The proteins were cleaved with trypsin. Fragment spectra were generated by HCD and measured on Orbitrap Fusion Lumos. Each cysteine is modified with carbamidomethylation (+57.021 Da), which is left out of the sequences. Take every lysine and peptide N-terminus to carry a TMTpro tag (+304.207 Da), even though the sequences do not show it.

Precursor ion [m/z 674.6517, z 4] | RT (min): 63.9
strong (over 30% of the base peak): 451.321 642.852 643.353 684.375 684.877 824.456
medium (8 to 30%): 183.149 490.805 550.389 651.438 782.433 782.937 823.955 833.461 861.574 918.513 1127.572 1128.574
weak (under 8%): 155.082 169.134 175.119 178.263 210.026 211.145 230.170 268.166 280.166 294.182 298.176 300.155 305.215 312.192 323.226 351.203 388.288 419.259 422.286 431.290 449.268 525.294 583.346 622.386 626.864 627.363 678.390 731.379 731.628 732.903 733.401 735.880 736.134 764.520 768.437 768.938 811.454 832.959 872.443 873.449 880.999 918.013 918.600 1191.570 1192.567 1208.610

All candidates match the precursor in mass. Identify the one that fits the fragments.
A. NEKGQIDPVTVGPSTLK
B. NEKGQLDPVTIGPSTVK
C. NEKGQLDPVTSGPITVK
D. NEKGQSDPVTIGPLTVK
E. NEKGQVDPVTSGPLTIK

D, NEKGQSDPVTIGPLTVK. Matches (b and y ions) = 4 for A, 6 for B, 11 for C, 16 for D and 4 for E.

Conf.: 99%
Fragment assignments: 268.166 [IGP internal]; 280.166 [PVT-H2O internal]; 294.182 [PLT-H2O internal]; 298.176 [PVT internal]; 305.215 [intact tag]; 312.192 [PLT internal]; 419.259 [b1]; 422.286 [y5-H2O²⁺]; 431.290 [y5²⁺]; 451.321 [y1]; 490.805 [b3²⁺]; 550.389 [y2]; 583.346 [b5²⁺]; 626.864 [b6²⁺]; 627.363 [b6²⁺ M+1]; 651.438 [y3]; 684.375 [b7²⁺]; 684.877 [b7²⁺ M+1]; 732.903 [b8²⁺]; 733.401 [b8²⁺ M+1]; 764.520 [y4]; 782.433 [b9²⁺]; 782.937 [b9²⁺ M+1]; 823.955 [b10-H2O²⁺]; 832.959 [b10²⁺]; 833.461 [b10²⁺ M+1]; 861.574 [y5]; 918.013 [b12²⁺]; 918.513 [b12²⁺ M+1]; 918.600 [y6]